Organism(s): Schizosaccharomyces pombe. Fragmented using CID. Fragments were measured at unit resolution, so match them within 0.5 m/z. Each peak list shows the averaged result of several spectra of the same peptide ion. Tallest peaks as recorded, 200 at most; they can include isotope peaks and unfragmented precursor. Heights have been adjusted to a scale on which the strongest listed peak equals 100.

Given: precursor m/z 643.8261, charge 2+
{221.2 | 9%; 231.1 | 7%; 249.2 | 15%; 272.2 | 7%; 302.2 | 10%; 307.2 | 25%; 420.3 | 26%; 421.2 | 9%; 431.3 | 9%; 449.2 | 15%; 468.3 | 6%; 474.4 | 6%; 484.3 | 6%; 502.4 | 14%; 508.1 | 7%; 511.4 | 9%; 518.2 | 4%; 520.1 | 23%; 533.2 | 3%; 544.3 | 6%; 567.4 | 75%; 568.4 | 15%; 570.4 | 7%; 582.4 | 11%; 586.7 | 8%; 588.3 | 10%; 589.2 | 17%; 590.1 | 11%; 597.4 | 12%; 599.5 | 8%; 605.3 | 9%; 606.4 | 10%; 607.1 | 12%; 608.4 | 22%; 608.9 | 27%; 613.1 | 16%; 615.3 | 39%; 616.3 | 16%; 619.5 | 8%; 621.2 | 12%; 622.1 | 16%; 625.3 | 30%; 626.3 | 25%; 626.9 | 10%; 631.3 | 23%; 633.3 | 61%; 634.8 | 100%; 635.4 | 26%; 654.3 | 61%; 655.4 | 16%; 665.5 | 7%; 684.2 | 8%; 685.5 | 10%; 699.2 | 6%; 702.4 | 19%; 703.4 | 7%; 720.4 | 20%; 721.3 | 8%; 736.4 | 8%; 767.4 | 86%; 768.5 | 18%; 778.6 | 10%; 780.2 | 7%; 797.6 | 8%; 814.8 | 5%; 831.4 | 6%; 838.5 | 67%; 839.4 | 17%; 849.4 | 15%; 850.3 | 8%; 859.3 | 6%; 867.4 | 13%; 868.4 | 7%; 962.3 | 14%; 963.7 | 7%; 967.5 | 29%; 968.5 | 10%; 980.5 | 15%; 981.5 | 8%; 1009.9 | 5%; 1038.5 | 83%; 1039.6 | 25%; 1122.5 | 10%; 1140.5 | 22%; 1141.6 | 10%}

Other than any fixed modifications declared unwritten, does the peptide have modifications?
Yes. The peptide carries the following: carbamidomethylation on C10.

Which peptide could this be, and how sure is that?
{"FTAEALSFLC(+57.02)K": "near certain, 99%"}

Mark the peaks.
221.2 (a2) | 231.1 (b2-H2O) | 249.2 (b2) | 302.2 (b3-H2O) | 307.2 (y2) | 420.3 (y3) | 449.2 (b4) | 484.3 (y8 2+) | 520.1 (b5 or y9 2+) | 567.4 (y4) | 568.4 (y4 isotope) | 570.4 (y10 2+) | 605.3 (a6) | 615.3 (b6-H2O) | 616.3 (b6-H2O isotope) | 633.3 (b6) | 634.8 (prec-H2O 2+) | 654.3 (y5) | 655.4 (y5 isotope) | 702.4 (b7-H2O) | 703.4 (b7-H2O isotope) | 720.4 (b7) | 721.3 (b7 isotope) | 767.4 (y6) | 768.5 (y6 isotope) | 838.5 (y7) | 839.4 (y7 isotope) | 849.4 (b8-H2O) | 850.3 (b8-H2O isotope) | 867.4 (b8) | 868.4 (b8 isotope) | 967.5 (y8) | 968.5 (y8 isotope) | 980.5 (b9) | 981.5 (b9 isotope) | 1038.5 (y9) | 1039.6 (y9 isotope) | 1122.5 (b10-H2O or y10-NH3) | 1140.5 (b10) | 1141.6 (b10 isotope)

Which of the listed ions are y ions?
y2, y3, y4, y5, y6, y7, y8, y9 and y10.

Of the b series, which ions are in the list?
b2, b4, b6, b7, b8, b9 and b10.

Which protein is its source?
U3 small nucleolar RNA-associated protein 20 (utp20, O60055), residues 189 to 199.